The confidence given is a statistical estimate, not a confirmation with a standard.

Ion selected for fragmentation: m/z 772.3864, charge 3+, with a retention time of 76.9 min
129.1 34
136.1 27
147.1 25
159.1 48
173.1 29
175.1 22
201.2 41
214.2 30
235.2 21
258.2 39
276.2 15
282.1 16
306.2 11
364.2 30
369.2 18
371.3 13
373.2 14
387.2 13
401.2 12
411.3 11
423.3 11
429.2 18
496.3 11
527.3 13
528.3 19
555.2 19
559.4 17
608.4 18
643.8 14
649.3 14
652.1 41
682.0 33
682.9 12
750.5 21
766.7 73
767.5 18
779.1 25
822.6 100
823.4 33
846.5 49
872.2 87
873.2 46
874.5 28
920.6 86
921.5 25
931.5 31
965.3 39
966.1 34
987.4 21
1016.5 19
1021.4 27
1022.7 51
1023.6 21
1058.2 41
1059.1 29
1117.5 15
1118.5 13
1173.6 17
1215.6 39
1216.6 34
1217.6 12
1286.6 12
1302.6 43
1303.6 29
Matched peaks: 147.1: y1+ +K | 276.2: y2+ +E | 423.3: y3+ +F | 411.3: y6++ +RLE | 1215.6: y10+ | 608.4: y10++ | 682.0: y11++ +F | 750.5: y12++ +H | 779.1: y13++ +G | 822.6: y14++ +S | 872.2: y15++ +V | 965.3: y16++ +W | 643.8: y16+++ | 1022.7: y17++ +D | 1058.2: y18++ +A | 201.2: b2+ +EA | 387.2: b4+ +AD | 129.1: y1-H2O+ | 369.2: b4-H2O+ | 555.2: b5-H2O+ | 173.1: a2+ | 766.7: precursor-H2O+++ | 159.1: imm W | 1216.6: y10+ iso1
Peptide: EAADWVSGHFPSPIRLEFEK
P(correct): 0.99
Modified residues: none | Elemental formula: C107H155N27O31 | Precursor mass error: -0.4 ppm | Share of listed intensity explained: 46% | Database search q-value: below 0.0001 | Source protein: DNA polymerase delta catalytic subunit (POLD1, P28340) | Protein positions: 777-796 | Protein's organism: Homo sapiens

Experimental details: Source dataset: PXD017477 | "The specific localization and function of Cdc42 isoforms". The biological source of the sample is Homo sapiens. Experimental condition: strain: HEK; material: cell lysate; extract: GFP-Trap immunoprecipitation, on-bead trypsin/LysC digest; time: 2 days after transfection. Peptides were produced with trypsin as the protease. Instrument used: Orbitrap Fusion. Fragmentation used: HCD. Fragment masses are of low resolution, good to about 0.5 m/z.